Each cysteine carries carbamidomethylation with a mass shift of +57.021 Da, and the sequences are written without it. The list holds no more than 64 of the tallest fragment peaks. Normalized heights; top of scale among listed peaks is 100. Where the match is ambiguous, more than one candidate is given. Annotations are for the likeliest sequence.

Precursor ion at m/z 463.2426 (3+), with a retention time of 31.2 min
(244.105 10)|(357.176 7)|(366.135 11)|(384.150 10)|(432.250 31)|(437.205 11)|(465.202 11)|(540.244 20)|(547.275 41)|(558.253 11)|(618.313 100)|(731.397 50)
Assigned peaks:
- y4, 432.250
- y5, 547.275
- y6, 618.313
- y7, 731.397
- b6, 558.253
- b4-H2O, 384.150
- b6-H2O, 540.244
- int. IADG, 357.176
Top candidate: EGQSVGVIADGIDK [0.90]
Molecular formula: C58H98N16O23
Calculated mass: 1386.6991 Da
Error: +5.0 ppm

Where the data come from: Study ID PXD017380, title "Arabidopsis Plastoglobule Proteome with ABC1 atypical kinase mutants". Biological source: Arabidopsis thaliana. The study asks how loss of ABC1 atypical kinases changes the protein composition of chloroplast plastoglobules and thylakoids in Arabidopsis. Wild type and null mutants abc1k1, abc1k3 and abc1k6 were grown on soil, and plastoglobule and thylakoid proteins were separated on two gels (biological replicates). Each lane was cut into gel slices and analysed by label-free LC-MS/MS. Conditions of this sample: strain: Col-0; time: 2.5 weeks growth; medium: soil, 16 hour photoperiod. Cleavage enzyme: trypsin. MS instrument: Q Exactive.